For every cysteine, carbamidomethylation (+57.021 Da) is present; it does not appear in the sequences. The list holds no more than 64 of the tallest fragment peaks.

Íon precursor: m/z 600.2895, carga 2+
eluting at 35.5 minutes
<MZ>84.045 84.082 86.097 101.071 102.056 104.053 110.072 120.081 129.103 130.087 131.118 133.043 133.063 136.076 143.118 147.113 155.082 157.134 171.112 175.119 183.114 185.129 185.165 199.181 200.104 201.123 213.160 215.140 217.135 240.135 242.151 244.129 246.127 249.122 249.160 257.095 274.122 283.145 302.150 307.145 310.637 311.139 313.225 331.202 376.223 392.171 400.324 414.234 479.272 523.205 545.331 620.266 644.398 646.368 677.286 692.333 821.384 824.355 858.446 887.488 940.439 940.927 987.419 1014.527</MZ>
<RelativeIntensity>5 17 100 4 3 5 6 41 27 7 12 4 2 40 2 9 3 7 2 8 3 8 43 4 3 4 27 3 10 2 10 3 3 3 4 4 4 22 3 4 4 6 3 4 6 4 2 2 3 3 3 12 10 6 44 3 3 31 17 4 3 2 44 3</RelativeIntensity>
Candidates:
1. VIYFGPMGCR | 0.99
Modified residues: only the fixed ones
Calculated mass: 1198.5627 Da
Error: +1.4 ppm
Explained intensity: 64%
Backbone bonds with an ion: 6 of 9
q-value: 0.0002
From protein: S-ribosylhomocysteine lyase (luxS, B0MJ67)
Position in protein: 78-87
Taxon: Anaerostipes caccae
Order taken from the database: V1-I2, P6-M7, G8-C9
Ions assigned:
m/z 86.097: immonium L/I
m/z 677.286: y6
m/z 987.419: y8
m/z 185.165: a2
m/z 120.081: immonium F
m/z 136.076: immonium Y
m/z 824.355: y7
m/z 213.160: b2
m/z 283.145: internal YF-28
m/z 620.266: y5
m/z 175.119: y1
m/z 311.139: internal YF
m/z 376.223: b3
m/z 104.053: immonium M
m/z 392.171: y3
m/z 310.637: y5^2
m/z 133.043: immonium C(cam)
m/z 302.150: internal FGP
m/z 155.082: internal GP

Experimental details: The study's record names Anaerostipes caccae and Pseudoramibacter alactolyticus. Conditions of this sample: material: cells; time: mid-exponential phase. Protein digestion was performed with trypsin. MS/MS on Q Exactive, fragmentation by HCD.